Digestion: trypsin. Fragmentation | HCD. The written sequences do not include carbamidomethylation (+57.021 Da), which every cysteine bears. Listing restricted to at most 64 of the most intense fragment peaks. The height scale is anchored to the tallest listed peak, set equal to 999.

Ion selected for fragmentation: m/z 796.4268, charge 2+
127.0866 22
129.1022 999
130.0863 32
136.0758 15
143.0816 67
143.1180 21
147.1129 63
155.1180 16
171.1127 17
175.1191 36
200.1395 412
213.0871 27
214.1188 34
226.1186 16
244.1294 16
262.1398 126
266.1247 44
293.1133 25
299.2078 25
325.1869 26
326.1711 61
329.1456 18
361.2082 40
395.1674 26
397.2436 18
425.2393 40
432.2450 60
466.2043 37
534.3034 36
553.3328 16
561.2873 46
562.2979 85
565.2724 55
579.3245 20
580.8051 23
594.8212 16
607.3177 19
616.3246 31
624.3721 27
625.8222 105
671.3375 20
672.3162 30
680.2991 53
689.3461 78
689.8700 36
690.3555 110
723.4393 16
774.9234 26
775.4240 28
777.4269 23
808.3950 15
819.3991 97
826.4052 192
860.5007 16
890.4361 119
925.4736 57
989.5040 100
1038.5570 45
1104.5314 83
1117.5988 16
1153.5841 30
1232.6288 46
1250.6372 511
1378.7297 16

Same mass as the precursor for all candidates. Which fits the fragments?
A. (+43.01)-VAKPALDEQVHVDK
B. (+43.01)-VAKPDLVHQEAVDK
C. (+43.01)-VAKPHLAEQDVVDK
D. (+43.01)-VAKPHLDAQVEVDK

B, sequence (+43.01)-VAKPDLVHQEAVDK. How many b and y ions match? 11 for A, 18 for B, 11 for C and 11 for D.

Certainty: 0.99
Ion assignments:
mz,ion
129.1022,y1-H2O
130.0863,y1-NH3
143.0816,b1
147.1129,y1
214.1188,b2
244.1294,y2-H2O
262.1398,y2
325.1869,b3-NH3
326.1711,internal-PDL
329.1456,internal-QEA
361.2082,y3
395.1674,internal-HQE
425.2393,internal-PDLV
432.2450,y4
466.2043,internal-HQEA
561.2873,y5
562.2979,internal-PDLVH
580.8051,b10^2
607.3177,b11-H2O^2
616.3246,b11^2
625.8222,y11^2
671.3375,y6-H2O
672.3162,y6-NH3
689.3461,y6
689.8700,y12^2
690.3555,internal-PDLVHQ
808.3950,y7-H2O
826.4052,y7
925.4736,y8
1038.5570,y9
1153.5841,y10
1232.6288,y11-H2O
1250.6372,y11
1378.7297,y12